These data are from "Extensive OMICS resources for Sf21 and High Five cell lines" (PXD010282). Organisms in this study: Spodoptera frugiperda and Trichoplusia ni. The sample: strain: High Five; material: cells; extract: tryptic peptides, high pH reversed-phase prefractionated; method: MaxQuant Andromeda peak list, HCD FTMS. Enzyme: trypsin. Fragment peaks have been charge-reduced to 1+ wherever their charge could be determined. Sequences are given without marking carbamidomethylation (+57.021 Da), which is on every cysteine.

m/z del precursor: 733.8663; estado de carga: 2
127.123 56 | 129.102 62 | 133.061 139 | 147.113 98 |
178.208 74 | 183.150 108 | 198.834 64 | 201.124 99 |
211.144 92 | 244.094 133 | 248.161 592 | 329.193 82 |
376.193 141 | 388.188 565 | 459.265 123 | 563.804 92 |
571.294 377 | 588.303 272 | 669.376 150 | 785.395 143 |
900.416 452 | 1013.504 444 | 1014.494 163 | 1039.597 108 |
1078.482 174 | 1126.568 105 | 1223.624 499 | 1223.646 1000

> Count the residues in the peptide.
The peptide is 13 residues long.

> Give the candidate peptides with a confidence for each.
DQPLLDVDHTSAR
Conf.: 0.99

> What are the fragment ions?
y(5): 571.294
y(7) +VD: 785.395
y(8) +D: 900.416
y(9) +L: 1013.504
y(10) +L: 1126.568
y(10)(2+): 563.804
y(11) +P: 1223.646
b(2) +DQ: 244.094
internal PL-CO: 183.150
internal PL: 211.144

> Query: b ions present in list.
b2.

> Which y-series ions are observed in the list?
y5, y7, y8, y9, y10 and y11.